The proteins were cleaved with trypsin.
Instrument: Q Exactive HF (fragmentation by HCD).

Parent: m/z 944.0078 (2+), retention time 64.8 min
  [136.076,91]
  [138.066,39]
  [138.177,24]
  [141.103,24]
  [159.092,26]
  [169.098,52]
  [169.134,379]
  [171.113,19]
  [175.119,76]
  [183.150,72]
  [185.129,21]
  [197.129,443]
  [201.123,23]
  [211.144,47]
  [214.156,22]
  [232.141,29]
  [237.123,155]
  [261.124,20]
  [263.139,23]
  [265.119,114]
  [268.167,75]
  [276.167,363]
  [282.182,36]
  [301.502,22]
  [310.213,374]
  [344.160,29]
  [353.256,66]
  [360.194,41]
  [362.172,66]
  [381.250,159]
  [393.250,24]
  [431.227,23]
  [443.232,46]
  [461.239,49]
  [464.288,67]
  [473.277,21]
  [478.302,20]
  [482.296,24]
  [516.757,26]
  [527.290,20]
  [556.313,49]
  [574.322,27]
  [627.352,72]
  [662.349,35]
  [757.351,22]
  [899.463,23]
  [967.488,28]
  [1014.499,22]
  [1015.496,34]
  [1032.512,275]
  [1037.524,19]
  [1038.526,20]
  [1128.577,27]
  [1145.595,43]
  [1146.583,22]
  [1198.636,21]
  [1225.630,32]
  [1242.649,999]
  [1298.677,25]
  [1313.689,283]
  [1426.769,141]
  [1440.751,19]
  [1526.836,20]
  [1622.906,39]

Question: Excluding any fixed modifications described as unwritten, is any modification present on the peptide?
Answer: No modifications to list.

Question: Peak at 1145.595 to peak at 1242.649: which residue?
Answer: For a gap of 97.054, the match is proline (P), with residue mass 97.053.

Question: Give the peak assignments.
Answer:
* 175.12 = y1
* 276.17 = y2
* 662.35 = y6
* 1032.51 = y9
* 516.76 = y9++
* 1145.60 = y10
* 1242.65 = y11
* 1313.69 = y12
* 1426.77 = y13
* 1622.91 = y15
* 265.12 = b2
* 362.17 = b3
* 461.24 = b4
* 574.32 = b5
* 1014.50 = y9-H2O
* 1128.58 = y10-NH3
* 1225.63 = y11-NH3
* 344.16 = b3-H2O
* 443.23 = b4-H2O
* 556.31 = b5-H2O
* 627.35 = b6-H2O
* 237.12 = a2
* 141.10 = internal AP-CO
* 169.10 = internal AP
* 169.13 = internal PV-CO
* 171.11 = internal GL
* 183.15 = internal PL-CO
* 185.13 = internal LA
* 197.13 = internal PV
* 211.14 = internal PL
* 261.12 = internal YP
* 282.18 = internal LAP
* 310.21 = internal PVL
* 360.19 = internal YPV
* 381.25 = internal PVLA
* 473.28 = internal YPVL
* 478.30 = internal PVLAP
* 136.08 = Imm-Y
* 159.09 = Imm-W

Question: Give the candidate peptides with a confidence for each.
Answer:
#1 TYPVLAPLPSWGLTDTR - secure

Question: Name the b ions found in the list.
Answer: b2, b3, b4 and b5.

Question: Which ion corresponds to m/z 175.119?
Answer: m/z 175.119 is identified as y1, representing the last residue (R), charge 1+.

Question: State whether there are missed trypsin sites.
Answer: Count: 0.

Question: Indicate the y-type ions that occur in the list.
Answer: y1, y2, y6, y9, y10, y11, y12, y13 and y15.